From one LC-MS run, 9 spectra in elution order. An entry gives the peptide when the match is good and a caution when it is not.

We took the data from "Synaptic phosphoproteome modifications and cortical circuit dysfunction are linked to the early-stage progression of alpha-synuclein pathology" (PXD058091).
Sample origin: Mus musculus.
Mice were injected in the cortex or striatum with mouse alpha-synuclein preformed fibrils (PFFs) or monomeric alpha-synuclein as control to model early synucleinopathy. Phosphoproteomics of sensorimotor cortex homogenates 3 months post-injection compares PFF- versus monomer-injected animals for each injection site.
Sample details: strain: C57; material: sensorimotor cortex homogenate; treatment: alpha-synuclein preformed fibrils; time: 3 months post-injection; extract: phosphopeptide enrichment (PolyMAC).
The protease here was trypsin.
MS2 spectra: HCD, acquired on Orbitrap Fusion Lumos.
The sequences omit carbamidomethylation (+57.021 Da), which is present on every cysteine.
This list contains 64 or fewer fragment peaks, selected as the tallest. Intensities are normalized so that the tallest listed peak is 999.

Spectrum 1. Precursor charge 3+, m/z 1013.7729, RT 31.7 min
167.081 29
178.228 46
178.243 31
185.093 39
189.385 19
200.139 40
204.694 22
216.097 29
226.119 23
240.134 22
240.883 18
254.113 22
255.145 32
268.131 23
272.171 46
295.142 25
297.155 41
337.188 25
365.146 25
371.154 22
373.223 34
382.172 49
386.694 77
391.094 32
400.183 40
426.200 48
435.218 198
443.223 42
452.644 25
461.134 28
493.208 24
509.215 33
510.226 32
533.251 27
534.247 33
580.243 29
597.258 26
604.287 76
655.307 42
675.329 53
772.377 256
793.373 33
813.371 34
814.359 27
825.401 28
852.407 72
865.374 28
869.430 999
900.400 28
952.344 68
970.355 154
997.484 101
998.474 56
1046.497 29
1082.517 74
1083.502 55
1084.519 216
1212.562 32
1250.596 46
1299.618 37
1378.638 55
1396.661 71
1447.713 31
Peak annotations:
int. PS-18 167.081
int. PS 185.093
b2 200.139
int. SQ 216.097
int. QP 226.119
int. PAA 240.134
y2-17 255.145
y2 272.171
b3-18 297.155
int. PPAA 337.188
int. PDGT 371.154
y3 373.223
y7(2+) 386.694
int. PSQS 400.183
b4-17 426.200
y8(2+) 435.218
b4 443.223
y4 533.251
y10-17(2+) 534.247
y5 604.287
b6 655.307
y6 675.329
y7 772.377
b8 813.371
y8-17 852.407
b17-98(2+) 865.374
y8 869.430
b9 900.400
y9 997.484
b11-98 1082.517
y10 1084.519
y11 1212.562
b13-98 1250.596
y12 1299.618
b14-98 1378.638
y13 1396.661
Best candidate: AKDQPDGTSLS(+79.97)PAQS(+79.97)PSQSQPPAACTPR
ID confidence: 0.95
Mods: phosphorylation on S11 and phosphorylation on S15; Chemical formula: C118H193N37O51P2S; Calculated monoisotopic mass: 3038.2842 Da; Precursor mass error: +4.2 ppm

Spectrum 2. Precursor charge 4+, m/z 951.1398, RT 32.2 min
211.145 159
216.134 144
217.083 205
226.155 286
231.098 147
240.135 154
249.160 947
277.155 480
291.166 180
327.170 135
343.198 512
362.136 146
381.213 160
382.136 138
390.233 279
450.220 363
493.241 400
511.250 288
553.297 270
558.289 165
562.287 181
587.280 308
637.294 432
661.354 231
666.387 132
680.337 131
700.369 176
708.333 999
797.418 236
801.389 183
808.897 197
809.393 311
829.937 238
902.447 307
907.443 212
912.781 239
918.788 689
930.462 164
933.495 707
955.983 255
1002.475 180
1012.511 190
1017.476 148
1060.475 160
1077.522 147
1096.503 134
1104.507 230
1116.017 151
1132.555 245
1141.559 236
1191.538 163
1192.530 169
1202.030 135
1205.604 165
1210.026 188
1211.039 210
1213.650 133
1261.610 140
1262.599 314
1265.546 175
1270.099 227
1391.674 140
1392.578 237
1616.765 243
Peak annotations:
a2 249.160
b2 277.155
y4 450.220
y5 587.280
y6 700.369
y15(2+) 808.897
y15(2+) isotope 809.393
y8 930.462
y18(2+) 1002.475
y9 1017.476
y10 1104.507
y11 1191.538
y22(2+) 1210.026
y12 1262.599
y23-17(2+) 1265.546
y15 1616.765
Best candidate: IYYS(+79.97)EETSSDQGNEDEEEPKEASSSTELHSSEK
ID confidence: 0.25
Next best: IYYSEETS(+79.97)SDQGNEDEEEPKEASSSTELHSSEK (0.20); IYY(+79.97)SEETSSDQGNEDEEEPKEASSSTELHSSEK (0.15); IYYSEETSS(+79.97)DQGNEDEEEPKEASSSTELHSSEK (0.15)
The peaks do not settle the modification site.

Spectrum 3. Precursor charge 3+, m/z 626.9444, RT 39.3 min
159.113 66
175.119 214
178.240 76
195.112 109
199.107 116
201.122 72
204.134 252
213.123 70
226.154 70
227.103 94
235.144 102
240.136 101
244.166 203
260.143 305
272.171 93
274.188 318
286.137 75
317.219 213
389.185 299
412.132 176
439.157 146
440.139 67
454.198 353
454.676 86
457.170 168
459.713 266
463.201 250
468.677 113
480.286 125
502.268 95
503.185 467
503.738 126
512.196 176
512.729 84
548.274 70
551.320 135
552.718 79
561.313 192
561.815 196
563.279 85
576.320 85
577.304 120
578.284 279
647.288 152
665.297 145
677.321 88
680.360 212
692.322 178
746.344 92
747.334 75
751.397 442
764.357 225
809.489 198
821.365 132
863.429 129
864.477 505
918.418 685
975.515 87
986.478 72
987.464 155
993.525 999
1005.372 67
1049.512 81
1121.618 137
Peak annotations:
y1 175.119
y3(2+) 195.112
y2 274.188
y8(2+) 459.713
y5 563.279
y6 692.322
b8-98 764.357
y7 821.365
b9-98 863.429
y8 918.418
Best candidate: GQS(+79.97)PPESVVPEESSDVR
ID confidence: 0.70
Next best: GQSPPES(+79.97)VVPEESSDVR (0.30)
The peaks do not settle the modification site.
Protein's organism: Mus musculus
Looks chimeric with: MKEIAEAYLGK [z=2] - y2 204.134, b2 260.143, y3 317.219, b3 389.185, y4 480.286, b4 502.268, y5 551.320, y6 680.360, y7 751.397, y9 993.525, y10 1121.618

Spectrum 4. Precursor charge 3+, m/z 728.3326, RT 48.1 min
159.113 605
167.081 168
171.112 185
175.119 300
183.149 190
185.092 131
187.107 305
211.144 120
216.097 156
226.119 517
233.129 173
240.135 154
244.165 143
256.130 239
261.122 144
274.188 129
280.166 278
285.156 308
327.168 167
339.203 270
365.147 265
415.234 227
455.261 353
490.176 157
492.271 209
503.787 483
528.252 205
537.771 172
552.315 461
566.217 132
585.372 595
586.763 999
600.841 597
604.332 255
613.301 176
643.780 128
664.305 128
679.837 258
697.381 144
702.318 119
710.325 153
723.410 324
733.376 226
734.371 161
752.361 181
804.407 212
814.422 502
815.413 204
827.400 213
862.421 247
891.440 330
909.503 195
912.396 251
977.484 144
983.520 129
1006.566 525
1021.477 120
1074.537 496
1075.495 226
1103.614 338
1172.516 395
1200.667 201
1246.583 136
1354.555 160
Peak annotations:
a2 159.113
b2 187.107
b3-18 256.130
b4-18 327.168
y6 604.332
y7 733.376
y8 804.407
y9 891.440
y12 1246.583
Best candidate: SVSAPQISS(+79.97)PEESAEGADTIK
ID confidence: 0.50
Next best: SVS(+79.97)APQISSPEESAEGADTIK (0.20); SVSAPQIS(+79.97)SPEESAEGADTIK (0.15)
The peaks do not settle the modification site.
Protein's organism: Mus musculus

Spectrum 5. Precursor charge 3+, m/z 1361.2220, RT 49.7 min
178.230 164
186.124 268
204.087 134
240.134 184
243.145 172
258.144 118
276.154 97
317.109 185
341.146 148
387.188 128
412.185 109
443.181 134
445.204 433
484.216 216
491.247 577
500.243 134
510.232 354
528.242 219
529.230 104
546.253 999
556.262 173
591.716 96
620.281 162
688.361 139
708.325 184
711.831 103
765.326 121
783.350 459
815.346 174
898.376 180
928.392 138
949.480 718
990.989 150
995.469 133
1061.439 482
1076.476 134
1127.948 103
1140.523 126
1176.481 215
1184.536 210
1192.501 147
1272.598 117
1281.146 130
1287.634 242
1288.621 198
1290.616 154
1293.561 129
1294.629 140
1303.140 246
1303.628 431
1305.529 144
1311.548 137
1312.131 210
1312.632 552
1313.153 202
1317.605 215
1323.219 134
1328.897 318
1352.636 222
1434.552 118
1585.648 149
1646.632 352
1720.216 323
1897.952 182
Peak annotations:
int. GGK 243.145
y2-18 258.144
y2 276.154
b4 317.109
int. PEN 341.146
y3-17 387.188
int. PENA 412.185
b5 445.204
y4 491.247
b6-18 528.242
b6-17 529.230
b6 546.253
y5 620.281
y6 783.350
b9 815.346
y7 898.376
y8 1061.439
b11 1076.476
y20-98(2+) 1127.948
y9 1176.481
y10 1305.529
y11 1434.552
y13 1646.632
Best candidate: DSGGKTPGDFNYAYQKPENAAGS(+79.97)PDEEDYDYESQEK
ID confidence: 0.90
Mods: phosphorylation on S23; Chemical formula: C171H242N43O72P; Calculated monoisotopic mass: 4080.6335 Da; Precursor mass error: +2.6 ppm; Protein's organism: Mus musculus

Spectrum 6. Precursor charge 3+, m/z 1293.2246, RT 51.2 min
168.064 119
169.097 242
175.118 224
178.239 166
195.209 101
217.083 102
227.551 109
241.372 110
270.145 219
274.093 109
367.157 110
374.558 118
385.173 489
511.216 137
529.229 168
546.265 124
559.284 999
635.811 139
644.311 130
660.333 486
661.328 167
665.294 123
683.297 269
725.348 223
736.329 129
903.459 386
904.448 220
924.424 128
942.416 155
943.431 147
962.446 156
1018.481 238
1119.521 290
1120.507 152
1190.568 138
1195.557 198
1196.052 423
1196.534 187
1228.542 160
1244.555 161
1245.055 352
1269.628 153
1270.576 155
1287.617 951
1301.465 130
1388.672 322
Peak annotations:
int. PA 169.097
y1 175.118
int. TD 217.083
int. PAT 270.145
int. PATD 385.173
int. PATDGS 529.229
y5 559.284
y13-17(2+) 635.811
y13(2+) 644.311
y6 660.333
b8-98 683.297
y9 903.459
b11-98 942.416
y10 1018.481
y11 1119.521
y12 1190.568
y13-18 1269.628
y13-17 1270.576
y13 1287.617
y14 1388.672
Best candidate: SAT(+79.97)PATDGSATPATDGSVT(+79.97)PATDGSITPATDGSVTPATDR
ID confidence: 0.15
Next best: SAT(+79.97)PATDGSATPATDGSVTPATDGS(+79.97)ITPATDGSVTPATDR (0.10); SATPATDGSAT(+79.97)PATDGSVT(+79.97)PATDGSITPATDGSVTPATDR (0.05); S(+79.97)ATPATDGSATPATDGSVT(+79.97)PATDGSITPATDGSVTPATDR (0.05)
The peaks do not settle the modification site.

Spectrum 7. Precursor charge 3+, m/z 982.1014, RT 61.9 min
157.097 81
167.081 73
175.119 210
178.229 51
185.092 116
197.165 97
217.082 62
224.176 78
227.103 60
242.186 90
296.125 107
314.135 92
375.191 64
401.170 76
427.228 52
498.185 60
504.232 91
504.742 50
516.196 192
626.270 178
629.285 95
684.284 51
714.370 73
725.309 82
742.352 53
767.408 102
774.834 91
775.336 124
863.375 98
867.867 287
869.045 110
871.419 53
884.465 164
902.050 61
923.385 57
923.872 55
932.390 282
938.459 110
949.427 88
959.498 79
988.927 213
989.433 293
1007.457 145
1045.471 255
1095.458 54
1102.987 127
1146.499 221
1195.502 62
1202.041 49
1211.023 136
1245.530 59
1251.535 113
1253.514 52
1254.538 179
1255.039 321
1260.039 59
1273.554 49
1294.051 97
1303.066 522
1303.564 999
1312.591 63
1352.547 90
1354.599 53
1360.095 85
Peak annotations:
int. PS-28 157.097
int. PS-18 167.081
y1 175.119
int. PS 185.092
int. SE 217.082
b2-18 224.176
b2 242.186
int. PSE-18 296.125
int. PSE 314.135
y6(2+) 375.191
int. PSES 401.170
y8(2+) 504.232
int. PSESD 516.196
y10(2+) 626.270
y12-98(2+) 725.309
y13-98(2+) 774.834
y13-98(2+) isotope 775.336
y15-98(2+) 867.867
y16-98(2+) 932.390
precursor-98(3+) 949.427
y17-98(2+) 988.927
y17-98(2+) isotope 989.433
y8 1007.457
y18-98(2+) 1045.471
y19-98(2+) 1102.987
y20-98(2+) 1146.499
y20(2+) 1195.502
y21-98(2+) 1211.023
y10 1251.535
y22-98(2+) 1254.538
y22-98(2+) isotope 1255.039
y23-98(2+) 1303.066
y23-98(2+) isotope 1303.564
Best candidate: KLPSESDLLEGEVT(+79.97)DEDEEAEMSRR
ID confidence: 0.99
Mods: phosphorylation on T14; Chemical formula: C116H191N32O53PS; Calculated monoisotopic mass: 2943.2693 Da; Precursor mass error: +4.5 ppm; Protein's organism: Mus musculus

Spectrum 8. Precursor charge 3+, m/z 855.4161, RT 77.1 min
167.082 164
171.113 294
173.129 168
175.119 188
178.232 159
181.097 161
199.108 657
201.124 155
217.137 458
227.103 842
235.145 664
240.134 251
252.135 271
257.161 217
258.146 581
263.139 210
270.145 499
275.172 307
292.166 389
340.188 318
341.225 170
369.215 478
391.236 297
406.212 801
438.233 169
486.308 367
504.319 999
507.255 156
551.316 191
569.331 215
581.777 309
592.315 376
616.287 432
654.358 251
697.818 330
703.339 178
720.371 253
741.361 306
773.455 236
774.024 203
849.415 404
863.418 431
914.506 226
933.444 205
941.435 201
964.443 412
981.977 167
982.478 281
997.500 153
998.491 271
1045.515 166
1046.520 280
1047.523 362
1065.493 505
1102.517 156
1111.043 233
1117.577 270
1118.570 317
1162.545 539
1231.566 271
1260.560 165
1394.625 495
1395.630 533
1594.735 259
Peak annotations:
int. AV 171.113
int. SL-28 173.129
int. PT-18 181.097
int. PT 199.108
int. SL 201.124
a2 235.145
int. PTA-18 252.135
y2-18 257.161
y2-17 258.146
b2 263.139
int. PTA 270.145
y2 275.172
int. YK 292.166
int. PTAV 369.215
b3 391.236
y3 406.212
b4-18 486.308
b4 504.319
int. PTAVSL 569.331
y10(2+) 581.777
y5 592.315
y11-98(2+) 616.287
y12-98(2+) 697.818
y6-17 703.339
y6 720.371
b7 773.455
y7 849.415
y17-98(2+) 933.444
y8 964.443
y18-98(2+) 981.977
y18-98(2+) isotope 982.478
y9 1065.493
y10 1162.545
y11-98 1231.566
y12-98 1394.625
y12-98 isotope 1395.630
y14-98 1594.735
Best candidate: VYKLPTAVSLYS(+79.97)PTDEQSVMQK
ID confidence: 0.95
Mods: phosphorylation on S12; Chemical formula: C111H179N26O39PS; Calculated monoisotopic mass: 2563.2281 Da; Precursor mass error: -0.6 ppm; Protein's organism: Mus musculus

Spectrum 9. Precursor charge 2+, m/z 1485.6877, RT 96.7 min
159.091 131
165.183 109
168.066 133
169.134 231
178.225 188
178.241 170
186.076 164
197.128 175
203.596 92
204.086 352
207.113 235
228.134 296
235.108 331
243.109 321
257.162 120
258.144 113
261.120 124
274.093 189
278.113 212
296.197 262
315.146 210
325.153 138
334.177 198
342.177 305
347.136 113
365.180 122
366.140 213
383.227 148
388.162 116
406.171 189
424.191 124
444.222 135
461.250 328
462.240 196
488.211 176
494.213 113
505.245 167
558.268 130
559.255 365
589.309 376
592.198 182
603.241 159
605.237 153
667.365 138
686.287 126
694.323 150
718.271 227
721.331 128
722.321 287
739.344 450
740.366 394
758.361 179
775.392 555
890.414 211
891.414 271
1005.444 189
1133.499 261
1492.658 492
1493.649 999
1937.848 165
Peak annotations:
imm. W 159.091
a2 207.113
b2 235.108
y2-18 257.162
y2-17 258.144
int. PVV 296.197
int. WGA 315.146
b3 334.177
int. VQN 342.177
int. PVVS 383.227
int. QNY 406.171
b4-18 444.222
y3 461.250
b4 462.240
int. PFDQ 488.211
b5-18 558.268
b5-17 559.255
y5 589.309
int. PFDQD 603.241
int. PFDQDD 718.271
b6-18 721.331
b6-17 722.321
b6 739.344
y6-17 758.361
y6 775.392
y7 890.414
y8 1005.444
y9 1133.499
y12 1492.658
Best candidate: SFVQNYPVVSIEDPFDQDDWGAWQK
ID confidence: 0.90
Mods: none; Chemical formula: C137H188N32O43; Calculated monoisotopic mass: 2969.3508 Da; Precursor mass error: +3.4 ppm; Protein's organism: Mus musculus